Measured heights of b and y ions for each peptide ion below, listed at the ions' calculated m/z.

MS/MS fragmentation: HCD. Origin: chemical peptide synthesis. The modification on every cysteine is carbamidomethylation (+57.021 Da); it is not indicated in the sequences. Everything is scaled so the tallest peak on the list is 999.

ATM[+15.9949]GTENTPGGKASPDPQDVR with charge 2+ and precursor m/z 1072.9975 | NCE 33
175.119 60 y1
274.187 380 y2
389.214 10 y3
614.326 999 y5
662.336 40 y13²⁺
721.282 10 b7
822.330 60 b8
826.405 130 y7
834.403 10 y16²⁺
913.437 160 y8
984.474 100 y9
986.955 10 y19²⁺
1112.569 20 y10
1169.591 30 y11
1226.612 30 y12
1232.558 30 b13
1319.590 20 b14
1323.665 330 y13
1424.713 30 y14
1531.669 60 b16
1538.756 10 y15

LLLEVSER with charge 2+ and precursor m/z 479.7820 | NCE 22
175.119 10 y1
227.175 599 b2
304.162 10 y2
340.259 80 b3
366.698 190 y6²⁺
391.194 110 y3
423.240 40 y7²⁺
469.302 50 b4
490.262 210 y4
568.370 20 b5
619.305 340 y5
732.389 999 y6
845.473 80 y7

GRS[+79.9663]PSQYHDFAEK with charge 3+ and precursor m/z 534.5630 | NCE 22
147.113 220 y1
214.130 50 b2
276.155 40 y2
373.677 100 y6²⁺
381.128 400 b3
455.209 160 y7²⁺
494.261 150 y4
497.201 150 b8²⁺
519.238 110 y8²⁺
554.714 240 b9²⁺
609.288 210 y5
611.280 999 y10²⁺
628.248 100 b10²⁺
663.767 290 b11²⁺
693.272 130 b6
694.780 60 y11²⁺
728.288 829 b12²⁺
746.347 210 y6
856.335 100 b7
909.410 160 y7

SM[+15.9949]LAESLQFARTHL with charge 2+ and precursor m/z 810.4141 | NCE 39
235.075 999 b2
269.161 180 y2
348.159 420 b3
370.208 80 y3
419.196 70 b4
526.310 80 y4
597.347 130 y5
636.838 10 y11²⁺
744.415 200 y6
872.474 230 y7
985.558 150 y8
1072.590 360 y9
1201.632 290 y10
1272.670 290 y11
1385.754 150 y12

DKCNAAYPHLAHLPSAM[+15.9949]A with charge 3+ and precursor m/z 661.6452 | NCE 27
237.090 230 y2
244.129 120 b2
308.127 60 y3
404.160 90 b3
412.174 10 b7²⁺
492.212 260 y5
529.230 110 b9²⁺
532.271 20 y10²⁺
580.798 100 y11²⁺
585.772 40 b10²⁺
589.240 20 b5
605.296 50 y6
621.290 20 b11²⁺
660.277 50 b6
662.329 999 y12²⁺
689.820 160 b12²⁺
697.848 20 y13²⁺
733.366 60 y14²⁺
742.355 10 y7
746.362 300 b13²⁺
790.388 60 y15²⁺
794.888 20 b14²⁺
813.392 30 y8
823.340 100 b7
838.404 120 b15²⁺
870.403 120 y16²⁺
873.923 210 b16²⁺
920.393 20 b8
926.476 50 y9
947.440 20 b17²⁺
1063.535 10 y10
1160.588 40 y11

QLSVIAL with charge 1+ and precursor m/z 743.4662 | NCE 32
132.102 14 y1
203.139 123 y2
242.150 999 b2
316.223 82 y3
329.182 602 b3
428.250 575 b4
502.324 14 y5
541.334 150 b5
612.372 82 b6

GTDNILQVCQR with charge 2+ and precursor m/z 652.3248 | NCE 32
159.076 50 b2
175.119 60 y1
274.103 20 b3
303.178 40 y2
388.146 80 b4
463.208 240 y3
501.230 100 b5
562.277 270 y4
614.314 20 b6
690.335 529 y5
803.419 999 y6
916.503 130 y7
1030.546 60 y8
1145.573 50 y9

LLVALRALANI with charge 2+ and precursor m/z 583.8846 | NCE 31
132.102 110 y1
227.175 809 b2
246.145 240 y2
317.182 60 y3
326.244 150 b3
461.316 60 b9²⁺
657.404 100 y6
666.466 60 b6
737.503 70 b7
770.488 100 y7
841.525 589 y8
850.587 340 b8
921.624 320 b9
940.594 999 y9
1035.667 190 b10

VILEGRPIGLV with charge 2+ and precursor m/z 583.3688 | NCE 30
118.086 120 y1
213.160 480 b2
231.170 50 y2
288.192 10 y3
326.244 70 b3
455.286 20 b4
468.287 20 b9²⁺
477.293 70 y9²⁺
498.329 20 y5
533.835 10 y10²⁺
654.430 10 y6
668.409 30 b6
711.451 320 y7
840.494 390 y8
878.546 30 b8
935.567 70 b9
953.578 999 y9
1048.651 40 b10
1066.662 40 y10

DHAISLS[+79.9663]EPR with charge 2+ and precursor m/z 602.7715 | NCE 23
175.119 60 y1
253.093 999 b2
272.172 490 y2
324.130 839 b3
401.214 110 y3
437.214 509 b4
524.246 70 b5
681.297 60 y5
768.329 430 y6
881.413 340 y7
952.450 450 y8

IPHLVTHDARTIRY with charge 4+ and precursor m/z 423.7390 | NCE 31
182.081 20 y1
211.144 30 b2
338.182 20 y2
344.518 80 y8³⁺
348.203 90 b3
378.200 40 y9³⁺
390.230 999 y6²⁺
411.223 10 y10³⁺
447.743 180 y7²⁺
448.918 30 y11³⁺
451.266 50 y3
494.604 500 y12³⁺
516.273 170 y8²⁺
526.955 110 y13³⁺
552.314 40 y4
566.797 330 y9²⁺
616.331 559 y10²⁺
672.873 709 y11²⁺
741.402 110 y12²⁺
779.452 30 y6

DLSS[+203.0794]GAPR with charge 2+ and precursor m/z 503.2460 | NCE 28
175.119 70 y1
229.118 999 b2
272.172 400 y2
316.150 200 b3
343.209 130 y3
400.230 679 y4
690.342 120 y5
777.374 589 y6

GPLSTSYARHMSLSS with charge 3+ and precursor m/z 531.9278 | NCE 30
106.050 250 y1
155.081 999 b2
193.082 470 y2
268.166 190 b3
355.198 70 b4
393.198 30 y4
526.253 80 y9²⁺
535.773 110 b10²⁺
569.769 130 y10²⁺
601.293 130 b11²⁺
620.293 250 y11²⁺
644.809 320 b12²⁺
663.809 909 y12²⁺
701.351 110 b13²⁺
706.341 30 b7
720.351 809 y13²⁺
744.867 70 b14²⁺
817.398 60 y7
888.436 90 y8
1051.499 40 y9
1138.531 40 y10

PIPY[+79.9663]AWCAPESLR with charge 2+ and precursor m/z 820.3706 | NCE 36
175.119 320 y1
211.144 150 b2
288.203 30 y2
375.235 260 y3
504.278 30 y4
601.330 849 y5
672.367 719 y6
715.302 979 y11²⁺
832.398 999 y7
1018.477 739 y8
1089.515 979 y9
1332.544 410 y10
1429.597 440 y11